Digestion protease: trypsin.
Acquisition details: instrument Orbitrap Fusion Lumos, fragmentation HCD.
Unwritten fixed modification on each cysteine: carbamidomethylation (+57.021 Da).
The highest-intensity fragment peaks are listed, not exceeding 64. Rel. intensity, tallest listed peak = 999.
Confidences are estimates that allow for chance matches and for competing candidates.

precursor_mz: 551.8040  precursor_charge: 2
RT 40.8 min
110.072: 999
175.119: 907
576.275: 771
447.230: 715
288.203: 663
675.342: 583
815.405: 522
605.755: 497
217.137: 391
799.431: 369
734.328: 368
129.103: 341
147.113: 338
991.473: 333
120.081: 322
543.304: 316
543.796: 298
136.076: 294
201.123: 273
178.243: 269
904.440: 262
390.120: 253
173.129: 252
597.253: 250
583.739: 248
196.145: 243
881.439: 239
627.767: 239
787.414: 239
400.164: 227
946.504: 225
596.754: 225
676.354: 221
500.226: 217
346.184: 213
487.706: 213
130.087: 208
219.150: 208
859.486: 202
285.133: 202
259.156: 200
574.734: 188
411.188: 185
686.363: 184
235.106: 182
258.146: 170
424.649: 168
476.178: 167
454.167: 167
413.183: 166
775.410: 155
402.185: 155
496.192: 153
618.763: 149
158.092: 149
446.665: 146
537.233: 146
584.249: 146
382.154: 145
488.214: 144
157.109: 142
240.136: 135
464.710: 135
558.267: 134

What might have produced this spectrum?
RFPGVEELR
P(correct): 0.99

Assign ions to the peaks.
175.12,y1
288.20,y2
815.41,b7
799.43,y7
120.08,immonium F
787.41,a7
946.50,y8
686.36,b6
158.09,y1-17
157.11,y1-18

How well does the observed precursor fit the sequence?
Calculation gives m/z 551.8038, hence an error of +0.3 ppm.

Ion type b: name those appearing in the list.
b6 and b7.

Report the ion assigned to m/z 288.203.
The signal at m/z 288.203 is annotated y2: the last 2 residues (LR), charge 1+.